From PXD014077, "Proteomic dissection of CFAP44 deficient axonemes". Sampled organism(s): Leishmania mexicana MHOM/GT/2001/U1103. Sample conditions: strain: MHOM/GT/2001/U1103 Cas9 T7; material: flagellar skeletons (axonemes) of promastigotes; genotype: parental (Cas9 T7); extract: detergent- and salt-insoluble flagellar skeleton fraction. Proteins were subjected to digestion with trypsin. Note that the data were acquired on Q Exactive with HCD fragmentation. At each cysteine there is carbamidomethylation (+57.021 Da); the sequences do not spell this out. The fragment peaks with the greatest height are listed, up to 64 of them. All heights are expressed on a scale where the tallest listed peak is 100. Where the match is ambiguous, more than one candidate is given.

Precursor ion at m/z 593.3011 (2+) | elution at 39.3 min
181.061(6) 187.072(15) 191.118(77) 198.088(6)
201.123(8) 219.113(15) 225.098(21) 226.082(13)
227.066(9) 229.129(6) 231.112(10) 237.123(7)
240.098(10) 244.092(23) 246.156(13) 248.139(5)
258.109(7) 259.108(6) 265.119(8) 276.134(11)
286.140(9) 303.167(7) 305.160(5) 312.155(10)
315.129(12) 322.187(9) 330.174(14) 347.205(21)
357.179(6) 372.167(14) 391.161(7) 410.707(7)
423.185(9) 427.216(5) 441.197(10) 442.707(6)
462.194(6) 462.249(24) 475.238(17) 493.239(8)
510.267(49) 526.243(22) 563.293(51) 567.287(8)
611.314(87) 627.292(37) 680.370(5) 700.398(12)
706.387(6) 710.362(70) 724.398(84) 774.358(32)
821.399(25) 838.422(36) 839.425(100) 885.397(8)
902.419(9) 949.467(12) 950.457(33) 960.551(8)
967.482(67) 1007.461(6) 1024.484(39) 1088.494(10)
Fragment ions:
246.156: y2 +AR
347.205: y3 +T
510.267: y4 +Y
611.314: y5 +T
724.398: y6 +L
839.425: y7 +D
967.482: y8 +Q
219.113: b2 +AF
462.194: b4 +QD
229.129: y2-NH3
330.174: y3-NH3
493.239: y4-NH3
706.387: y6-H2O
949.467: y8-H2O
950.457: y8-NH3
475.238: y8-H2O^2+
191.118: a2
237.123: int. TY-CO
244.092: int. QD
248.139: int. FQ-CO
265.119: int. TY
276.134: int. FQ
357.179: int. QDL
391.161: int. FQD
Peptide call: AFQDLTYTAR
Est. probability: 0.99
PTMs: none | Chemical formula: C53H80N14O17 | Theoretical neutral mass: 1184.5826 Da | Mass error: +4.3 ppm | Species: Leishmania mexicana
Apparently also in the isolation window: VGEQFTGM(ox)FR, charge 2, m/z 594.28; its peaks: b3 286.140, y2 322.187, y4 526.243, y5 627.292, y6 774.358, y7 902.419